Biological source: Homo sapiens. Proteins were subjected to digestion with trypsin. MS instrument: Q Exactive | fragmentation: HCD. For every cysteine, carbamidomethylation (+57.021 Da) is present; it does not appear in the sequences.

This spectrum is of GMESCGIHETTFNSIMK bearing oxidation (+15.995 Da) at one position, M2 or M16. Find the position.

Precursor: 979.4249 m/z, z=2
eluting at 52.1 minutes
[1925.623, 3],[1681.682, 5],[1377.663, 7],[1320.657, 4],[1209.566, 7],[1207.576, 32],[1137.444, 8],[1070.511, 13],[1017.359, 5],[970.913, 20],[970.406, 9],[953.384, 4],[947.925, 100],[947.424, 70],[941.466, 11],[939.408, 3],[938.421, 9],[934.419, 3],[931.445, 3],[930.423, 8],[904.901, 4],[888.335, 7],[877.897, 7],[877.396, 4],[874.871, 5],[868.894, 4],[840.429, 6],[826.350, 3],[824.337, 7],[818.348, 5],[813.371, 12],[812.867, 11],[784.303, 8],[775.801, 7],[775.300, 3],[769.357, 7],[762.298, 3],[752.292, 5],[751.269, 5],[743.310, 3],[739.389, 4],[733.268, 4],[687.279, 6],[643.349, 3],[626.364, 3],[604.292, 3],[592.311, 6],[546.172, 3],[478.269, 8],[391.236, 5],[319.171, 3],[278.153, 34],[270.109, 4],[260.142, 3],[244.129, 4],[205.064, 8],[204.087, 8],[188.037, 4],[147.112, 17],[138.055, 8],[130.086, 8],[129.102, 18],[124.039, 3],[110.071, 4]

y2 at 278.153, y9 at 1070.511 and y10 at 1207.576 will fit M2 but will not fit M16. The answer is M2, corresponding to GM[Oxidation]ESCGIHETTFNSIMK.

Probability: 0.99
Explained peaks:
m/z 947.925: p-64^2+ 13C
m/z 947.424: p-64^2+
m/z 278.153: y2
m/z 1207.576: y10
m/z 970.913: p-17^2+
m/z 129.102: y1-18
m/z 147.112: y1
m/z 1070.511: y9
m/z 813.371: y14^2+ 13C
m/z 941.466: y8
m/z 812.867: y14^2+
m/z 970.406: p-18^2+
m/z 784.303: b14^2+
m/z 130.086: y1-17
m/z 478.269: y4
m/z 205.064: b2
m/z 888.335: b8
m/z 775.801: b14-17^2+
m/z 1377.663: y12
m/z 824.337: b8-64
m/z 769.357: y13^2+
m/z 877.897: y15^2+ 13C
m/z 687.279: b7-64
m/z 592.311: y5
m/z 840.429: y7
m/z 1017.359: b9
m/z 391.236: y3
m/z 751.269: b7
m/z 270.109: b3-64
m/z 733.268: b7-18
m/z 739.389: y6
m/z 877.396: y15^2+
m/z 110.071: H immonium
m/z 868.894: y15-17^2+
m/z 1320.657: y11
m/z 775.300: b14-18^2+
m/z 260.142: y2-18
m/z 604.292: y10^2+